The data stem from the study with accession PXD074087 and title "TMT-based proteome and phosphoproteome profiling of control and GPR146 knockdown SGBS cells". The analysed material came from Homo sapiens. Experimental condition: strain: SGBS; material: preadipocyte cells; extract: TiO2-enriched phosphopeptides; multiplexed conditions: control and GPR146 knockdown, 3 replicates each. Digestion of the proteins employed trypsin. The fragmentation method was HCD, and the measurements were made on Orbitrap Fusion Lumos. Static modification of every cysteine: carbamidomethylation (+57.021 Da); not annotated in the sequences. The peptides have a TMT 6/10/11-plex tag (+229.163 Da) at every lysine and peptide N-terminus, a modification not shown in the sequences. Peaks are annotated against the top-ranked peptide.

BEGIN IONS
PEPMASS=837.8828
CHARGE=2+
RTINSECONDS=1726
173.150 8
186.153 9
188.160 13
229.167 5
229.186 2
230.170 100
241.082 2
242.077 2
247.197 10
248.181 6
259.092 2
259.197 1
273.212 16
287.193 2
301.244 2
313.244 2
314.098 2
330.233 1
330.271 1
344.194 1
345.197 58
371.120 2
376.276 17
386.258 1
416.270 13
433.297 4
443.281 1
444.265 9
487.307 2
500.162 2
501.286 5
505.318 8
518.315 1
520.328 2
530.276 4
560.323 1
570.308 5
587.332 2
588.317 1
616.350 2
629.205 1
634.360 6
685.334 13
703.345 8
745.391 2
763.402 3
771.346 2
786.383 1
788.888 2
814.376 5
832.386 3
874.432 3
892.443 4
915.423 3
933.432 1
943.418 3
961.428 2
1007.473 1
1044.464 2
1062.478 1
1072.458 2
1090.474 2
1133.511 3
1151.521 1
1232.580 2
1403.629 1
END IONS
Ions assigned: y1 +K at 376.276, y2 +E at 505.318, y3 +E at 634.360, y4 +E at 763.402, y5 +E at 892.443, y6 +D at 1007.473, b1 +D at 345.197, b2 +V at 444.265, b3 +G at 501.286, y2-H2O at 487.307, y3-H2O at 616.350, y4-H2O at 745.391, y5-H2O at 874.432, y8-H3PO4 at 1133.511, y9-H3PO4 at 1232.580, b4-H3PO4 at 570.308, b5-H3PO4 at 685.334, b6-H3PO4 at 814.376, b7-H3PO4 at 943.418, b8-H3PO4 at 1072.458, a2 at 416.270, precursor-H3PO4^2+ at 788.888, internal EE-H2O at 241.082, internal EE at 259.092, whole tag at 230.170
Call: DVGS(+79.97)DEEEEK (confidence 99%)
PTMs: phosphorylation on S4; Backbone bonds with an ion: 9 of 9; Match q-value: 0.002; Specificity: one end was not made by the enzyme; Order taken from the database: none